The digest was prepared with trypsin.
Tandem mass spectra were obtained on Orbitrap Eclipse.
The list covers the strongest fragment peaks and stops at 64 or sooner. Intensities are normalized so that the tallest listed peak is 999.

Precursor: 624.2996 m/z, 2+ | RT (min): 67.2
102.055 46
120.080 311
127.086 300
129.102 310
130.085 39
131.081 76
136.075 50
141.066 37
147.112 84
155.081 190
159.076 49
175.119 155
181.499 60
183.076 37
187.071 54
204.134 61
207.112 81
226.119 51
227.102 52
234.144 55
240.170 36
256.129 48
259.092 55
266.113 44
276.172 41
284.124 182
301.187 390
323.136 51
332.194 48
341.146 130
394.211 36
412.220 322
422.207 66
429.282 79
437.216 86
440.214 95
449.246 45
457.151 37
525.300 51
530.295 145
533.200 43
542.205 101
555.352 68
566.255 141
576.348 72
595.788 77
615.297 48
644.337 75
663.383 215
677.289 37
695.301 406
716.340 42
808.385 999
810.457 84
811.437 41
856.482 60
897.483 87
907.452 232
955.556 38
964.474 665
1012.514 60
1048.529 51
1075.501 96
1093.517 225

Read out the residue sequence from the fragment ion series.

The 2+ precursor ion, m/z 624.2996, has neutral mass 1246.585 Da.

y series read C-terminus first; origin at water plus a proton (19.018):
y1 175.119: +156.101 = R
y3 437.216: +262.097 = possibly D + F, or M + M (order not shown)
y4 566.255: +129.039 = E
y5 695.301: +129.046 = E
y6 808.385: +113.084 = L/I
y7 907.452: +99.067 = V
y8 964.474: +57.022 = G
y9 1093.517: +129.043 = E
From the end of the y ladder to the whole peptide (MH+): 154.07 = possibly G + P (order not shown)

From a start of one proton (1.007), the b ions read from the N-terminal end:
b2 155.081: +154.074 = possibly G + P (order not shown)
b3 284.124: +129.043 = E
b4 341.146: +57.022 = G
b5 440.214: +99.068 = V

These singly charged ions give only part of the sequence: {154.074}EGVLEE{262.097}R. L = Leu or Ile.

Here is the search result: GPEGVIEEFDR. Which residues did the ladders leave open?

Gap 154.074 -> GP (154.074)
Gap 262.097 -> FD (262.095)
Peptide mass: 1246.583 Da (calculated).

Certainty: secure
Matched peaks: y1 (175.119), y3 (437.216), y4 (566.255), y5 (695.301), y6 (808.385), y7 (907.452), y8 (964.474), y9 (1093.517), y10++ (595.788), b2 (155.081), b3 (284.124), b4 (341.146), b5 (440.214), y5-H2O (677.289), y9-H2O (1075.501), b3-H2O (266.113), b4-H2O (323.136), b5-H2O (422.207), a2 (127.086), a3 (256.129), a5 (412.220), precursor-H2O++ (615.297), internal-EG-CO (159.076), internal-EG (187.071), internal-PE (227.102), internal-EE (259.092), Imm-E (102.055), Imm-F (120.080)